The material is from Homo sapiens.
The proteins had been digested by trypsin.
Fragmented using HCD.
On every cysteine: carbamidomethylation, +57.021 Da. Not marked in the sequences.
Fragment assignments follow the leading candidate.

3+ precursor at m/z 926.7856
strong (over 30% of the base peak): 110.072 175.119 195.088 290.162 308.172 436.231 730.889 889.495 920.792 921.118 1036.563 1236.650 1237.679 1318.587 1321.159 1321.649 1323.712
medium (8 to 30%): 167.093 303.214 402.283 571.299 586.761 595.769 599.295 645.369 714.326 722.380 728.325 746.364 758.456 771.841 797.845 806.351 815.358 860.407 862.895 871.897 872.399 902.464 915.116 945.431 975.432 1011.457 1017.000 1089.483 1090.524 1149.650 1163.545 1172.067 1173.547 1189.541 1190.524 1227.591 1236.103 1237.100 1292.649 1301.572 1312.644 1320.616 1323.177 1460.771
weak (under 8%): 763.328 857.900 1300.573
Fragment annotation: 175.119 [y1+ +R] | 303.214 [y2+ +K] | 402.283 [y3+ +V] | 645.369 [y5+ +NE] | 758.456 [y6+ +L] | 889.495 [y7+ +M] | 1036.563 [y8+ +F] | 1149.650 [y9+ +L] | 1323.712 [y11+ +SS] | 1460.771 [y12+ +H] | 730.889 [y12++] | 902.464 [y15++ +NTQ] | 1017.000 [y17++ +NN[Deamidated]] | 1090.524 [y18++ +F] | 1172.067 [y19++ +Y] | 1236.103 [y20++ +Q] | 1292.649 [y21++ +I] | 1321.159 [y22++ +G] | 195.088 [b2+ +HG] | 308.172 [b3+ +I] | 436.231 [b4+ +Q] | 599.295 [b5+ +Y] | 746.364 [b6+ +F] | 860.407 [b7+ +N] | 975.432 [b8+ +N[Deamidated]] | 1089.483 [b9+ +N] | 1190.524 [b10+ +T] | 595.769 [b10++] | 1318.587 [b11+ +Q] | 728.325 [b12++ +H] | 771.841 [b13++ +S] | 815.358 [b14++ +S] | 871.897 [b15++ +L] | 945.431 [b16++ +F] | 722.380 [y12-NH3++] | 1163.545 [y19-NH3++] | 1227.591 [y20-NH3++] | 1312.644 [y22-NH3++] | 290.162 [b3-H2O+] | 586.761 [b10-H2O++] | 1300.573 [b11-H2O+] | 763.328 [b13-NH3++] | 806.351 [b14-H2O++] | 862.895 [b15-H2O++] | 167.093 [a2+] | 571.299 [a5+] | 920.792 [precursor-H2O+++] | 921.118 [precursor-NH3+++] | 110.072 [immonium H] | 872.399 [b15++ isotope] | 1301.572 [b11-H2O+ isotope]
Sequence: HGIQYFNN[Deamidated]NTQHSSLFMLNEVKR
Certainty: secure, 98%
Mods: deamidation on N8
Calculated mass: 2777.3344 Da
Share of listed intensity explained: 83%
Organism: Homo sapiens
Precursor neutral mass: 2777.335 Da